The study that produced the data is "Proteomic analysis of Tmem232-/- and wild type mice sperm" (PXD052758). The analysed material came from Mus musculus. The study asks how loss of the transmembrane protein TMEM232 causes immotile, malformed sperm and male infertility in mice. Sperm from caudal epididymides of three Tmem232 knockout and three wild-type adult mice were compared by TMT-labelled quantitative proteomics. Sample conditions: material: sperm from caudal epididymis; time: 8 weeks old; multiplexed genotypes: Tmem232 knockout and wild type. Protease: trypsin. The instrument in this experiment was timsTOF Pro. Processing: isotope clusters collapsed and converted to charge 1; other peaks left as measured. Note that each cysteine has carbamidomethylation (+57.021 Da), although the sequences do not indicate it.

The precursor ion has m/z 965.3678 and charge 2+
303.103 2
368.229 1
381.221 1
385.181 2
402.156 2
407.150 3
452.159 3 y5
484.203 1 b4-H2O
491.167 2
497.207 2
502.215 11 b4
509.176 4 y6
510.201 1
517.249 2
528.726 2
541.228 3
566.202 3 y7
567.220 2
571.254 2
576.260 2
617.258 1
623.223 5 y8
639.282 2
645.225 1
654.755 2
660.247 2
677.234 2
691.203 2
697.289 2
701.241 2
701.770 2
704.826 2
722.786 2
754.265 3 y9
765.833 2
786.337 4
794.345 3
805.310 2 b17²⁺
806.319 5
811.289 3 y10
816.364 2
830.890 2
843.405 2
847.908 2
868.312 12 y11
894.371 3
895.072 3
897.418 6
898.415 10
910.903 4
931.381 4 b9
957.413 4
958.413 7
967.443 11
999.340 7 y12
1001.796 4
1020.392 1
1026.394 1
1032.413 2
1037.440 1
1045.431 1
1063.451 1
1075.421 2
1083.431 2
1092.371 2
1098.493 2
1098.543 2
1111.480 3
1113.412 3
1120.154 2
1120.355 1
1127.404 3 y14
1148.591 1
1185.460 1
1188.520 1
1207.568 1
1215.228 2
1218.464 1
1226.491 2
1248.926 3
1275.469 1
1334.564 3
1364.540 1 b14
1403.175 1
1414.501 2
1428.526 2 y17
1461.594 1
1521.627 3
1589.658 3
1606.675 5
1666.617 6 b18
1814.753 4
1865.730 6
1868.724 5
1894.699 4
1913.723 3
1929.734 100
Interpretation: EEKDP[+15.9949]GMGAMGGMGGGMGGGM (confidence 75%); alternatively EEKDPGM[+15.9949]GAMGGMGGGMGGGM (confidence 20%)
The peaks do not settle the modification site.